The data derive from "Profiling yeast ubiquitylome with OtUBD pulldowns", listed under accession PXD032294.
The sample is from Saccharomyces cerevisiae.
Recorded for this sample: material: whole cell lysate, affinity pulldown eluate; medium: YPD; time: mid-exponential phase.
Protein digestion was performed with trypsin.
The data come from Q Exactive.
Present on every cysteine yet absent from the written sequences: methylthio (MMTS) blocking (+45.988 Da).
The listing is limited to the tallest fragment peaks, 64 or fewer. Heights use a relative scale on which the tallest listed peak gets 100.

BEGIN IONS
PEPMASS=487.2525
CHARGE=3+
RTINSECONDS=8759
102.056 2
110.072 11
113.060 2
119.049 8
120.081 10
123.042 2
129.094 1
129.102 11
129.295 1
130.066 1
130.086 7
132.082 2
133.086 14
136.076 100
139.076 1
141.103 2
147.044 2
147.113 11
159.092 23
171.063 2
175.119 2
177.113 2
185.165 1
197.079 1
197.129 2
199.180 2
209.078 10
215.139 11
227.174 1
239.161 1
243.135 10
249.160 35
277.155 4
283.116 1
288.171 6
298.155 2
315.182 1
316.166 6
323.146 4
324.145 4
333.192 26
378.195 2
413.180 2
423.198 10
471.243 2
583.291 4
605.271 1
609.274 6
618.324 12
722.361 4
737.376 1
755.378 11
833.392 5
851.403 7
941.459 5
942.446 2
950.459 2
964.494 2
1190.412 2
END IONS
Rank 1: YLELWHGLDWK
Assignment confidence: 0.99
Mods: none
Mass error: +4.2 ppm
Intensity explained: 73%
Bond coverage: 6 of 10
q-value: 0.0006
Source protein: Polyamine oxidase FMS1 (FMS1, P50264)
Location: 170-180
Neutral mass: 1458.736 Da
Residues the ladder does not order: Y1-L2, E3-L4, G7-D9
Ions assigned: 136.076 (imm Y), 249.160 (a2), 333.192 (y2), 159.092 (imm W), 618.324 (y5), 110.072 (imm H), 129.102 (y1-H2O), 147.113 (y1), 215.139 (int LE-CO), 755.378 (y6), 423.198 (int HGLD), 243.135 (int LE), 130.086 (y1-NH3), 316.166 (y2-NH3), 941.459 (y7), 324.145 (int WH), 277.155 (b2), 583.291 (y9-H2O++), 378.195 (y6++), 102.056 (imm E), 737.376 (y6-H2O), 315.182 (y2-H2O)